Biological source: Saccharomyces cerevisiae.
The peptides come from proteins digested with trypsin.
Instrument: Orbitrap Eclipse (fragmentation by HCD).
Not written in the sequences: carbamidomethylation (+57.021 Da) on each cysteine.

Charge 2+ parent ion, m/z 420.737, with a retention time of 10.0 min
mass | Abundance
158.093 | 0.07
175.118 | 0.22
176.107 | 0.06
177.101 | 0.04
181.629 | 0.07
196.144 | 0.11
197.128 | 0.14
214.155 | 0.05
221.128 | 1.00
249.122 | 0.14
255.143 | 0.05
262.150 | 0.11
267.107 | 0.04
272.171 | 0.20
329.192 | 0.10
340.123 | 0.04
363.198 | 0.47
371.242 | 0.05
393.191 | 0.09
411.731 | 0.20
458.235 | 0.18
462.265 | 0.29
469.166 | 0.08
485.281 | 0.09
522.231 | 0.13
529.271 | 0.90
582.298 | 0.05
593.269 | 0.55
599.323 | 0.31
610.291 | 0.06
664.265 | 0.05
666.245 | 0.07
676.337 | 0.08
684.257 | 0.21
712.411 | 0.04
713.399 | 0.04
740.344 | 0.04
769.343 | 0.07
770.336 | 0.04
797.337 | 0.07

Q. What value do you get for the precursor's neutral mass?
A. Neutral mass = 2 × (m/z − 1.00728) = 839.459 Da.

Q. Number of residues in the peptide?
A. A total of 7 residues.

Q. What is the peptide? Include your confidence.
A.
#1 QLNNVPR 0.99

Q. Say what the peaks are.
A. 599.323 [y5]; 175.118 [y1]; 272.171 [y2]; 411.731 [precursor-H2O++]; 485.281 [y4]; 158.093 [y1-NH3]; 582.298 [y5-NH3]; 371.242 [y3]; 255.143 [y2-NH3]; 214.155 [a2]; 712.411 [y6]

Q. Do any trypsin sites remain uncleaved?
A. Missed cleavages: none.

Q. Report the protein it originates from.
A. Dolichyl-diphosphooligosaccharide--protein glycosyltransferase subunit 3 (OST3, P48439), residues 128 to 134.

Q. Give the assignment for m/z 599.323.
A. The peak at m/z 599.323 is assigned to y5, which represents the last 5 residues (NNVPR), charge 1+.

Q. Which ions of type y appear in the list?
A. y1, y2, y3, y4, y5 and y6.